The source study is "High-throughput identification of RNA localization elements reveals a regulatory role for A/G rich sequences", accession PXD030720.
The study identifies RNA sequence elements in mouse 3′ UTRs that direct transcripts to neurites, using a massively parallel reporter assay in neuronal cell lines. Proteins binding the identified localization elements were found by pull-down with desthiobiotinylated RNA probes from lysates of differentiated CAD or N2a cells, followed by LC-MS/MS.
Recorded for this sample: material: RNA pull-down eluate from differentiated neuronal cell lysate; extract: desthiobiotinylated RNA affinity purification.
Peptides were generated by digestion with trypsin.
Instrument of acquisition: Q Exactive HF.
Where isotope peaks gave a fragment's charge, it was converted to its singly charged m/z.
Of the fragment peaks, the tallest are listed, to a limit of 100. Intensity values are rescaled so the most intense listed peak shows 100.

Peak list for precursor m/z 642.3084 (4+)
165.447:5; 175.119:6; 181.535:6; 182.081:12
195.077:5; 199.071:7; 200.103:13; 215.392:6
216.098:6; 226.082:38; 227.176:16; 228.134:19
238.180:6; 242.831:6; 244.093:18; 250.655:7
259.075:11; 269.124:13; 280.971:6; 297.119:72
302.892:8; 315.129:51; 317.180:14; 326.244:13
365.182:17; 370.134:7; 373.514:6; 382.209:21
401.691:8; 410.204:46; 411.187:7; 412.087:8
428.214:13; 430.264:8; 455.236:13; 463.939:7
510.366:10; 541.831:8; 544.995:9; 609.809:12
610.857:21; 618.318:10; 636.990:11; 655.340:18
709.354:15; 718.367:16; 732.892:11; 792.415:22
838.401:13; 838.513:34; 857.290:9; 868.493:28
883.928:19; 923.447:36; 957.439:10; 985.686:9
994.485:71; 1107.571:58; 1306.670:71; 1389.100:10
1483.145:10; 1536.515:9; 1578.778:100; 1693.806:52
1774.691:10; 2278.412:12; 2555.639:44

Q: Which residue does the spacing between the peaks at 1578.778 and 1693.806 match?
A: Peak-to-peak difference 115.028; matches aspartate (D), residue mass 115.027.

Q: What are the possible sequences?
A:
* ENALVQM[Oxidation]ADGSQAQLAMSHLNGHK, confident, 99%

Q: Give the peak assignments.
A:
| m/z | ion |
|---|---|
| 455.24 | y4 |
| 792.42 | y7 |
| 923.45 | y8 |
| 994.49 | y9 |
| 1107.57 | y10 |
| 618.32 | y11(2+) |
| 1306.67 | y12 |
| 1578.78 | y15 |
| 1693.81 | y16 |
| 244.09 | b2 |
| 315.13 | b3 |
| 428.21 | b4 |
| 655.34 | b6 |
| 609.81 | y11-NH3(2+) |
| 709.35 | y13-NH3(2+) |
| 838.40 | y16-H2O(2+) |
| 226.08 | b2-H2O |
| 297.12 | b3-H2O |
| 410.20 | b4-H2O |
| 411.19 | b4-NH3 |
| 216.10 | a2 |
| 200.10 | QA internal |
| 228.13 | VQ internal |